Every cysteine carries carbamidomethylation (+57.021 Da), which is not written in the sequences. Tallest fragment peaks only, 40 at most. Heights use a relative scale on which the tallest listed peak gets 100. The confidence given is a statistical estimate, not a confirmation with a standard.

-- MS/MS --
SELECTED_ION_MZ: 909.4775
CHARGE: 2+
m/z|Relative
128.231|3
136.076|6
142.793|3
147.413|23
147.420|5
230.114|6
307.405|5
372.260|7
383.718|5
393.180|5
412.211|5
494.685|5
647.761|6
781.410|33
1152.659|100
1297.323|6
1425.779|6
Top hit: TGAYCIPVLEQVDPKK, probability 0.90
Modified residues: only the fixed ones | Error: +0.6 ppm | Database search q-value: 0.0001 | Precursor neutral mass: 1816.940 Da | Stretches of unproven order: T1-A3, C5-I6, P7-D13, P14-K16
Peak assignments:
372.260 y3
1152.659 y10
1425.779 y12
230.114 b3
393.180 b4
136.076 Y immonium

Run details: Species in the dataset: Spodoptera frugiperda and Trichoplusia ni. Recorded for this sample: strain: High Five; material: cells; extract: tryptic peptides, high pH reversed-phase prefractionated; method: MaxQuant Andromeda peak list, HCD FTMS. For digestion, trypsin was used. Where isotope peaks gave a fragment's charge, it was converted to its singly charged m/z.